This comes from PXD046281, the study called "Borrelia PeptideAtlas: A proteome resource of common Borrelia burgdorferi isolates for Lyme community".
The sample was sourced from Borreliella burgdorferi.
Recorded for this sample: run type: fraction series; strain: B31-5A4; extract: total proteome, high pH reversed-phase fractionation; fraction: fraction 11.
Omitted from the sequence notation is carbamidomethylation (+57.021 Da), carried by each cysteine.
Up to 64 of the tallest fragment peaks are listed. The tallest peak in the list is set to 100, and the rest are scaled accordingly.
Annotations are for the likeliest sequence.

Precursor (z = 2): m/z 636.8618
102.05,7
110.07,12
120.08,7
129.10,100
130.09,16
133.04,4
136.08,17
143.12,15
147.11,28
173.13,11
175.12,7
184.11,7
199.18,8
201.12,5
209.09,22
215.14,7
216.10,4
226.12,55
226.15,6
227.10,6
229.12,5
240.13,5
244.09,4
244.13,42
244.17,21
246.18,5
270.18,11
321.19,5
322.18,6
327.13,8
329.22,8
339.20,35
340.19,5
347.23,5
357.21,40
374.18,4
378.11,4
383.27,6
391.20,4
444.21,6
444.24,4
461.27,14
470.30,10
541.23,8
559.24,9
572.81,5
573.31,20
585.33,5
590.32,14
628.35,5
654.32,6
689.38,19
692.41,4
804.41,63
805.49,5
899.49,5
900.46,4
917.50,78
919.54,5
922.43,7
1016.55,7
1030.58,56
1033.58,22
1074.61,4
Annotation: 147.11 [y1+ +K], 461.27 [y4+ +INS], 689.38 [y6+ +N(deam)L], 244.13 [b2+ +N(deam)K], 357.21 [b3+ +L], 470.30 [b4+ +I], 129.10 [y1-H2O+], 130.09 [y1-NH3+], 444.24 [y4-NH3+], 899.49 [y8-NH3+], 226.12 [b2-H2O+], 227.10 [b2-NH3+], 339.20 [b3-H2O+], 340.19 [b3-NH3+], 329.22 [a3+], 628.35 [precursor-NH3++]
Match: N(deam)KLINN(deam)LINSK (prob. 0.65); else N(deam)KLIN(deam)NLINSK (prob. 0.25); else NKLIN(deam)N(deam)LINSK (prob. 0.05)
Same sequence; the site is what is uncertain.